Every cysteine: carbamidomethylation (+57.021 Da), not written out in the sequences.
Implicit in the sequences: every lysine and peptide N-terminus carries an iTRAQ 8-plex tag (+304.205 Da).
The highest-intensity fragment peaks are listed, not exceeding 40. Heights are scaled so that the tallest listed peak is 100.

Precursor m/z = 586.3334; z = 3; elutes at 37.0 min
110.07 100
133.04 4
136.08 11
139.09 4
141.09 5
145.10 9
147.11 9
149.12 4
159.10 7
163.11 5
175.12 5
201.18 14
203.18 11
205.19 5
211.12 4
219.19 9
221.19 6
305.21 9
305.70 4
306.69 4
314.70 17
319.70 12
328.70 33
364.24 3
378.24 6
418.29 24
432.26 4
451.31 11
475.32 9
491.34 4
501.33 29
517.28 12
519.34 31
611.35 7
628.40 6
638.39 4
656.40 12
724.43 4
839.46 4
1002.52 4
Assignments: 110.07: imm(H) | 133.04: imm(C(cam)) | 136.08: imm(Y) | 305.21: tag ion | 319.70: b3-H2O^2+ | 328.70: b3^2+ | 378.24: b4^2+ | 418.29: b1 | 451.31: y1 | 491.34: a2 | 501.33: b2-H2O | 517.28: b6^2+ | 519.34: b2 | 611.35: y2 | 628.40: a3 | 638.39: b3-H2O | 656.40: b3 | 724.43: y3 | 839.46: y4 | 1002.52: y5
Call: LTHVYDLCK, probability 99%
PTMs: only the fixed ones; Error: -1.1 ppm; Intensity explained: 70%; Backbone bonds with an ion: 8 of 8; Stretches of unproven order: none

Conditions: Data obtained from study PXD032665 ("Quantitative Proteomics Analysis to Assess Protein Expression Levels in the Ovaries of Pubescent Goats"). The origin of the sample is Capra hircus. enzyme=trypsin. Data acquired on Q Exactive HF.